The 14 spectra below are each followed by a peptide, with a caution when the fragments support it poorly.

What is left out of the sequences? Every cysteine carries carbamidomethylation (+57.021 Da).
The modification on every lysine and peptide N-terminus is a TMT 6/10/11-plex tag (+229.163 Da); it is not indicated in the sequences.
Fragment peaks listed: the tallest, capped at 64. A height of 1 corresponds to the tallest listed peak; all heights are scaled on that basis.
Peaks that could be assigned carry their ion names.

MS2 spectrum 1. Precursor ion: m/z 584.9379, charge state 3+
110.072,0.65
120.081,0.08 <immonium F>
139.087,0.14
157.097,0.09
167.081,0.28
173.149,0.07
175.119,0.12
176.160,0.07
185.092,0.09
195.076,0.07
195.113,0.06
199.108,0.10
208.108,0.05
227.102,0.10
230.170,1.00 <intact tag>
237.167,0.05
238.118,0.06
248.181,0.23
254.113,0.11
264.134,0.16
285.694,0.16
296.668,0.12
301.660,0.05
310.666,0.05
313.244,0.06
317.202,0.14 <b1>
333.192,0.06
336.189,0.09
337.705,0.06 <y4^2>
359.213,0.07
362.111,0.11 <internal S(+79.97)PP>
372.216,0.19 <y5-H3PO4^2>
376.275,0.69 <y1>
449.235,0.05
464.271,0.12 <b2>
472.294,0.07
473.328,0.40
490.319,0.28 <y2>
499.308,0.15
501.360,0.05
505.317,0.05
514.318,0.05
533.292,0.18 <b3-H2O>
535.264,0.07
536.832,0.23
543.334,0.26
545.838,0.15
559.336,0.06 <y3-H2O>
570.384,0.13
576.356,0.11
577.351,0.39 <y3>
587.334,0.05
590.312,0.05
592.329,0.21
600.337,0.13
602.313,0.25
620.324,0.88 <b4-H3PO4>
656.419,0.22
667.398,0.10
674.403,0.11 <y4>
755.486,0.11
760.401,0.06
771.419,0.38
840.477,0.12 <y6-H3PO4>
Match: SFSS(+79.97)PPS(+79.97)PSNK (confidence 60%); alternatively SFS(+79.97)SPPS(+79.97)PSNK (confidence 35%)
The doubt is over which residue is modified.
Observed mass: 1751.792 Da

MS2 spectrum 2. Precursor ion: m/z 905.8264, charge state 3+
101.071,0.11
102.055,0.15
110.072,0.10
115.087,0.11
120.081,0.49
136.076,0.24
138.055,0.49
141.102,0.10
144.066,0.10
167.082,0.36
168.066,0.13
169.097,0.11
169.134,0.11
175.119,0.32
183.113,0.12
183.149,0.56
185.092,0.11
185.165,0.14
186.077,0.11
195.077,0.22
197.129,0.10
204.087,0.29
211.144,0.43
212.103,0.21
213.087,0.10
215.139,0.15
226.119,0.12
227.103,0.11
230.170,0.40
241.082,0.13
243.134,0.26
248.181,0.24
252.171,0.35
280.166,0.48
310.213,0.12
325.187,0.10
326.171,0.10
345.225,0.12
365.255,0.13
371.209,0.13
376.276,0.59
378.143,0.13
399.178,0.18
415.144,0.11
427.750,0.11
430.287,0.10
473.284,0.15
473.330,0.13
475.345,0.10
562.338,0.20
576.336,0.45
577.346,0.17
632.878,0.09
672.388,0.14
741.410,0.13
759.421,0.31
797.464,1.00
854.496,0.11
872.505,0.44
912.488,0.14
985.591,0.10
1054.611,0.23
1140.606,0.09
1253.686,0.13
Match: no peptide assigned
Observed mass: 2714.457 Da

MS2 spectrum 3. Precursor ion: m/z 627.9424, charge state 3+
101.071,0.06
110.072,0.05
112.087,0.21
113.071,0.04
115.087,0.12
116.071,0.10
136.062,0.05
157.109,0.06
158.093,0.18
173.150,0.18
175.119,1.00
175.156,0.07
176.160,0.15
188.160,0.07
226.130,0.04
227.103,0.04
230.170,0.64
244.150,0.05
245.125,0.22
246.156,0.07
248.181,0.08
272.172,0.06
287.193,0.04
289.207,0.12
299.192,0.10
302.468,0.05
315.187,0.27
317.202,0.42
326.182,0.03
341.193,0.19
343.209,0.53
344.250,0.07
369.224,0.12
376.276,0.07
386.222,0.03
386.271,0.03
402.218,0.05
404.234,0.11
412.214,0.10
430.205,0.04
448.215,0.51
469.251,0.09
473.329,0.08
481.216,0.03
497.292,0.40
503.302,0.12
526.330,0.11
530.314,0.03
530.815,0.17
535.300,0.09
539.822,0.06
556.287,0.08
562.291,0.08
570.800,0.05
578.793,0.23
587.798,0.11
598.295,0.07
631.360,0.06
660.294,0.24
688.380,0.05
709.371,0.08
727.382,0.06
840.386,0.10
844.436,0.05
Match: no peptide assigned
Observed mass: 1880.805 Da

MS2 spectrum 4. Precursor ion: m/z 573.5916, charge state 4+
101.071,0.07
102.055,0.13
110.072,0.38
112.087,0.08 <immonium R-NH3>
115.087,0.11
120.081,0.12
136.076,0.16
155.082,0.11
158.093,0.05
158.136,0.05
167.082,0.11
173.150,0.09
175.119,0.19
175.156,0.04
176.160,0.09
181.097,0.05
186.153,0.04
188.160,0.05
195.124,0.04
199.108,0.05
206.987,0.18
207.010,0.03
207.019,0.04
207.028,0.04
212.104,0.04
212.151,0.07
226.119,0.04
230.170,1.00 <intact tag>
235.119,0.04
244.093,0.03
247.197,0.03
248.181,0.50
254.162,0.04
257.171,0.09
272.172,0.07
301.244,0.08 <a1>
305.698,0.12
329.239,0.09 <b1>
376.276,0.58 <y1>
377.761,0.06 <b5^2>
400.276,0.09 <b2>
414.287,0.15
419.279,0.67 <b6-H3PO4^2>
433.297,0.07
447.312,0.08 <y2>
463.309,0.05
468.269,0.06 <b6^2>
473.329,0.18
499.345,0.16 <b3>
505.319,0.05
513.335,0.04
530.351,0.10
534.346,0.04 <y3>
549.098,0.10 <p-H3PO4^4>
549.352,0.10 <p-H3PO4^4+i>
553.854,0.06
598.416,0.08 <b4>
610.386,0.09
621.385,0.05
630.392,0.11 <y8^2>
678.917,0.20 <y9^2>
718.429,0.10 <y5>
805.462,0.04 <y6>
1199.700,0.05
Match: VAVVRT(+79.97)PPKSPSSAK (confidence 99%)
Observed mass: 2290.337 Da

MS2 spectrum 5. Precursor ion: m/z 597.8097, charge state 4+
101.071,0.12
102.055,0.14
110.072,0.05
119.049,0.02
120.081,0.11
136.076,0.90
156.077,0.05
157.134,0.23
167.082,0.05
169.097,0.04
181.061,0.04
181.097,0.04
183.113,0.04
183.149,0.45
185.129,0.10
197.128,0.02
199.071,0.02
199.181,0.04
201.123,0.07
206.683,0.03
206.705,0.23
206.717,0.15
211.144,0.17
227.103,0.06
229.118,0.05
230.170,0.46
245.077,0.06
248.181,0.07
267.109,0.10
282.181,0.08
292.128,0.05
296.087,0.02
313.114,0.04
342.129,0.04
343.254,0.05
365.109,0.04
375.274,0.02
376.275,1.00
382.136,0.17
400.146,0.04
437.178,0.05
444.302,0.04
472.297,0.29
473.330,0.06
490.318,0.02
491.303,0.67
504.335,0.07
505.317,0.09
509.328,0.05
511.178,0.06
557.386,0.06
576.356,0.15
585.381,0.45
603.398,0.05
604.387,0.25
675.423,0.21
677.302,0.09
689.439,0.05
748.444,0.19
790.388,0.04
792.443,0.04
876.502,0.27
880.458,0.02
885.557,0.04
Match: no reliable match
Observed mass: 2387.210 Da

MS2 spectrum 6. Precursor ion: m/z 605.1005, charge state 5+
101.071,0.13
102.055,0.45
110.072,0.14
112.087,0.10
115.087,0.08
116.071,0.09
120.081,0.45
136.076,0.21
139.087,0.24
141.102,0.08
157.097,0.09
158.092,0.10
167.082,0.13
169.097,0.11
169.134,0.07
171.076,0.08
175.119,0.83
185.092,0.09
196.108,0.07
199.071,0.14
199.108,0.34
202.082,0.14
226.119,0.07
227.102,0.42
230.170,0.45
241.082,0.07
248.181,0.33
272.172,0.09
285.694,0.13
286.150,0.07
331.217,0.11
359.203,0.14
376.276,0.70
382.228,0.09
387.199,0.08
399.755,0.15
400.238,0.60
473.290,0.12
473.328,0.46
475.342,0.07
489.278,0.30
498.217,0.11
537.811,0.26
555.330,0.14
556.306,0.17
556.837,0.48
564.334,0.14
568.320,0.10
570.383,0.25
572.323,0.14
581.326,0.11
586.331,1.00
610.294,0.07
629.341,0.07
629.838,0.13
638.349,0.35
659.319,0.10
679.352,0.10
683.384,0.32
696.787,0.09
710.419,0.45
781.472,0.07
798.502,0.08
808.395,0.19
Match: no confident match
Observed mass: 3020.466 Da

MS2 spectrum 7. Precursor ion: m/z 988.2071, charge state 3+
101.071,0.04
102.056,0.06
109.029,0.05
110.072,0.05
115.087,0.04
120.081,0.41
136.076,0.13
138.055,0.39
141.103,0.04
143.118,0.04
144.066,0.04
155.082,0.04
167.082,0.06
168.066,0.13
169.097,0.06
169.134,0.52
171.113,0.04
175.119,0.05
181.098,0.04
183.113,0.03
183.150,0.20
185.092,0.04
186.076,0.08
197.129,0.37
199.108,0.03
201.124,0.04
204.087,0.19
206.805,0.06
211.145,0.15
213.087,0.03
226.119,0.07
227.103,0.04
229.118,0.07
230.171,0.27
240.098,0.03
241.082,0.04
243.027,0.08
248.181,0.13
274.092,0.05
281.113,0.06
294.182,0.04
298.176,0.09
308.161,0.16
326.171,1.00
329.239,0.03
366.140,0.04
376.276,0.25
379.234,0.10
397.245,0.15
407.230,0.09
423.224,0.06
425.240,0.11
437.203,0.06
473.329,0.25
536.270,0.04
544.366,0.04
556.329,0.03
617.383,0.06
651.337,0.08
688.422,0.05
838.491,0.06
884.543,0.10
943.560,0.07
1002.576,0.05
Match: none found
Observed mass: 2961.599 Da

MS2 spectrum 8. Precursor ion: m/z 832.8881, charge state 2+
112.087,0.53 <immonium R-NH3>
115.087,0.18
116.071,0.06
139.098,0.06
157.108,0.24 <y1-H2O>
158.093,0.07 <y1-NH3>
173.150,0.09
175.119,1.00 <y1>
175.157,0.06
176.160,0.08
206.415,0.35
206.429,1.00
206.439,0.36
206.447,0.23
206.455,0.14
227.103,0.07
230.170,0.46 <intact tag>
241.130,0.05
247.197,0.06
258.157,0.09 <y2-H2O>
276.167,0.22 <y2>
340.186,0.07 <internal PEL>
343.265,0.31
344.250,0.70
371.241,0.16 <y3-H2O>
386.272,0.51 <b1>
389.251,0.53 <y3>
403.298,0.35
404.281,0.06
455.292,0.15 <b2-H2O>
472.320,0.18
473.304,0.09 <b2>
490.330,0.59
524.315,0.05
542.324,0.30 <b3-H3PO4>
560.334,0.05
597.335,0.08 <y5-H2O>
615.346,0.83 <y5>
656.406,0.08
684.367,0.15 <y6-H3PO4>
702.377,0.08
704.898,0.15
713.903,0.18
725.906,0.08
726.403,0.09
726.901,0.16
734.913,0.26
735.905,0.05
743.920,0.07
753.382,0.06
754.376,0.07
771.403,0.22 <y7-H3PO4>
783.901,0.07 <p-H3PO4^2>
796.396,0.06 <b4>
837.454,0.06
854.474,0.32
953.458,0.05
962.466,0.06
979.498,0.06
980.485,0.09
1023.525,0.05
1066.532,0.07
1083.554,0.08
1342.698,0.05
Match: RSS(+79.97)RSS(+79.97)PELTR (confidence 40%); alternatively RSSRS(+79.97)S(+79.97)PELTR (confidence 35%); alternatively RSS(+79.97)RS(+79.97)SPELTR (confidence 15%)
The doubt is over which residue is modified.
Observed mass: 1663.762 Da

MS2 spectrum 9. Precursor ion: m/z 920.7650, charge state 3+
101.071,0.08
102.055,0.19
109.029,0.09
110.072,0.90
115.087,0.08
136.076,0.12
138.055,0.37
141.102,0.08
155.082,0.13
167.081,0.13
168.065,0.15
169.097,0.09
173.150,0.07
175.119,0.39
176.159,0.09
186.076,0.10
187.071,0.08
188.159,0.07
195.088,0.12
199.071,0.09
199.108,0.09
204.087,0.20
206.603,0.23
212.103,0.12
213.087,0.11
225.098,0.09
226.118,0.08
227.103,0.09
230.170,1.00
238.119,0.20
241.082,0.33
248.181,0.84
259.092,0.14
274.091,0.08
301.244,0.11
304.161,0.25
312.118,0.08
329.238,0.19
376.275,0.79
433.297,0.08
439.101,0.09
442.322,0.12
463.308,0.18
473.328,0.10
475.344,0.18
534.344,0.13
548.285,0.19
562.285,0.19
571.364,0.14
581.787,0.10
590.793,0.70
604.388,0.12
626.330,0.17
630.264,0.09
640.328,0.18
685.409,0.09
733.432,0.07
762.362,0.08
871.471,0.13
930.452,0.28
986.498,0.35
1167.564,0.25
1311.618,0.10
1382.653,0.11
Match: unassigned
Observed mass: 2759.273 Da

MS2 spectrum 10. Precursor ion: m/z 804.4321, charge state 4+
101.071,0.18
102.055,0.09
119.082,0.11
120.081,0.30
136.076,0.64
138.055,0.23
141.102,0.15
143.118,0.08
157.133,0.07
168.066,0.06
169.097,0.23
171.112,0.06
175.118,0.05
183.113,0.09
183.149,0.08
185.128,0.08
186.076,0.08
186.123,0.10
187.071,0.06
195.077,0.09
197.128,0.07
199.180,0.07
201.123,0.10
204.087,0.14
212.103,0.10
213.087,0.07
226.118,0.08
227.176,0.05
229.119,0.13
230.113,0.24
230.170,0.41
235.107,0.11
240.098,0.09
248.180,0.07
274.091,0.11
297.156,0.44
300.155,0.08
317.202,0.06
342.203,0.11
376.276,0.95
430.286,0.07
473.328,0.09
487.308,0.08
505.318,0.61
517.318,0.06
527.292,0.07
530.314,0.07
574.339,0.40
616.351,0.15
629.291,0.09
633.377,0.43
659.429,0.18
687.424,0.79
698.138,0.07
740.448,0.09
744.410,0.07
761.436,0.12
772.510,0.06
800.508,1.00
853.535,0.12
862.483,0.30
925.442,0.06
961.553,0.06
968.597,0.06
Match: no reliable match
Observed mass: 3213.699 Da

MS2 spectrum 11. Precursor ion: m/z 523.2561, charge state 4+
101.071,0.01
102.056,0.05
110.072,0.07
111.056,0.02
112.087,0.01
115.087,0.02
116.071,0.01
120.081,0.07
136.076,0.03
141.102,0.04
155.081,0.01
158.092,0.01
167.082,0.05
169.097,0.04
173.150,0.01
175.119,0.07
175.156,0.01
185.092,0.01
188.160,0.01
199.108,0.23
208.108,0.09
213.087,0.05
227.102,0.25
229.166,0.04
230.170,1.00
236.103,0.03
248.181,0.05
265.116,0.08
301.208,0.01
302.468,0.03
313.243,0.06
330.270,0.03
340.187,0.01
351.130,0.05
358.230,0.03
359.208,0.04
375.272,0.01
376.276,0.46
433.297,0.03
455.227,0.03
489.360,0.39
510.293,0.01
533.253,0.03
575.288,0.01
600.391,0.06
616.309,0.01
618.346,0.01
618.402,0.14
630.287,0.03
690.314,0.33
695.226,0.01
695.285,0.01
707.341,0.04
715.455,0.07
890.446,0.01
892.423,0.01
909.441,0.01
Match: unassigned
Observed mass: 2088.995 Da

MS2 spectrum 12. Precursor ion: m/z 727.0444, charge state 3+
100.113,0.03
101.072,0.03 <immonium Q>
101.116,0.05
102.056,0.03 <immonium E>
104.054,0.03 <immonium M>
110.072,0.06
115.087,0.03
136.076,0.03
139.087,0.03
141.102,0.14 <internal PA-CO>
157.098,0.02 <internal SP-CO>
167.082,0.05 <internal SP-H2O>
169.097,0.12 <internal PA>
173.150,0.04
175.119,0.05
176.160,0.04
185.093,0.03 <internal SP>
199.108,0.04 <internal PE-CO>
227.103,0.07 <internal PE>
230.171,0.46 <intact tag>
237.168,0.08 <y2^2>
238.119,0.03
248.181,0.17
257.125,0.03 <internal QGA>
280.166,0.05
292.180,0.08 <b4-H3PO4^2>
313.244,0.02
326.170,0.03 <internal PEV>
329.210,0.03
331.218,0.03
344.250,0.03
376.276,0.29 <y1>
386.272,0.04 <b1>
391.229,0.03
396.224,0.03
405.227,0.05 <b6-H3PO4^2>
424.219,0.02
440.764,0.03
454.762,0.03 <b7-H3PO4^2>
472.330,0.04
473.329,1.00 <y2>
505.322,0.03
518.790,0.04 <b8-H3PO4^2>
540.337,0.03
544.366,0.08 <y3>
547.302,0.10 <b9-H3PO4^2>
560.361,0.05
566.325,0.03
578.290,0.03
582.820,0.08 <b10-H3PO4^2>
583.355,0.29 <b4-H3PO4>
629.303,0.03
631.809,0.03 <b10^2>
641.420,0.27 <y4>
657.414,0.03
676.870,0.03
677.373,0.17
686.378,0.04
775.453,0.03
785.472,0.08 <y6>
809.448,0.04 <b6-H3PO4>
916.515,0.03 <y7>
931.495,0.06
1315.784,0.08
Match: RAGS(+79.97)PEVQGAMGSPAPK as its M+1 isotope (confidence 99%)
Observed mass: 2178.111 Da (M+1 peak)

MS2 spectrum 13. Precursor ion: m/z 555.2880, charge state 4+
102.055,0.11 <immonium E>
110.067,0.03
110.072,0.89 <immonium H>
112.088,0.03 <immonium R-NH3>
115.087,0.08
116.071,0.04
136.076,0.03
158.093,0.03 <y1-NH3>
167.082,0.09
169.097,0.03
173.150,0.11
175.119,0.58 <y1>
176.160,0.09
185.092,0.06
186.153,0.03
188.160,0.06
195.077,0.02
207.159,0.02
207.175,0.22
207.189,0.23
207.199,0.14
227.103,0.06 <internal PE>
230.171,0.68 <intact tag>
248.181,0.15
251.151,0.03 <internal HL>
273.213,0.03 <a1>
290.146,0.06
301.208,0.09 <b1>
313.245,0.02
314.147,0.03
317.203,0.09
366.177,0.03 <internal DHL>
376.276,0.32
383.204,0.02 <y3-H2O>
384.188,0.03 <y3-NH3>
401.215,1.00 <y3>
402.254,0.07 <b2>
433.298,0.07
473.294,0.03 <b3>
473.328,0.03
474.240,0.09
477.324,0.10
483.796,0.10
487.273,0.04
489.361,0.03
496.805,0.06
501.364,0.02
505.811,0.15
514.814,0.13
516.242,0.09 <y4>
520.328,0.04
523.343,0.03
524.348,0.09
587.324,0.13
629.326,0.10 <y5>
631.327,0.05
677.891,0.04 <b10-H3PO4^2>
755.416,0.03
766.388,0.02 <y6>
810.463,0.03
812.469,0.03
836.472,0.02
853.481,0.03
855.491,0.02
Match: ATASGKVS(+79.97)PDHLDPER (confidence 85%); alternatively ATAS(+79.97)GKVSPDHLDPER (confidence 10%)
The doubt is over which residue is modified.
Observed mass: 2217.123 Da

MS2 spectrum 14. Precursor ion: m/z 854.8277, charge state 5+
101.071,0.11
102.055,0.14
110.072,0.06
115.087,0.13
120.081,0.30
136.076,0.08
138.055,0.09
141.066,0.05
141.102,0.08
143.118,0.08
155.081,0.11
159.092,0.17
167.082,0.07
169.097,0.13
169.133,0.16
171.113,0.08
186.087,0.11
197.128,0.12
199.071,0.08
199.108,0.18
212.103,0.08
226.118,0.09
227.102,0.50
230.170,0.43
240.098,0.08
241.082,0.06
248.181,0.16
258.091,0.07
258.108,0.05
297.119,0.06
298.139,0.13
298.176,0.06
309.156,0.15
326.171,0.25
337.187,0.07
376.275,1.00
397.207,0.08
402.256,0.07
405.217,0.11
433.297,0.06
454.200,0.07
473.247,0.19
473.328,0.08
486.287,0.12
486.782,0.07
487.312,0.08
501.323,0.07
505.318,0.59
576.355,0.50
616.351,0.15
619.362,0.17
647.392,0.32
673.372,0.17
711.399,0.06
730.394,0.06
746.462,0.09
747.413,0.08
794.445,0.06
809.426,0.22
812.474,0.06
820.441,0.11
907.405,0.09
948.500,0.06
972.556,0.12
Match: no confident match
Observed mass: 4269.102 Da

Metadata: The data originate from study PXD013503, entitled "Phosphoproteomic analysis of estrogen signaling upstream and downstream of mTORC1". The sample was obtained from Homo sapiens. MS instrument: Q Exactive.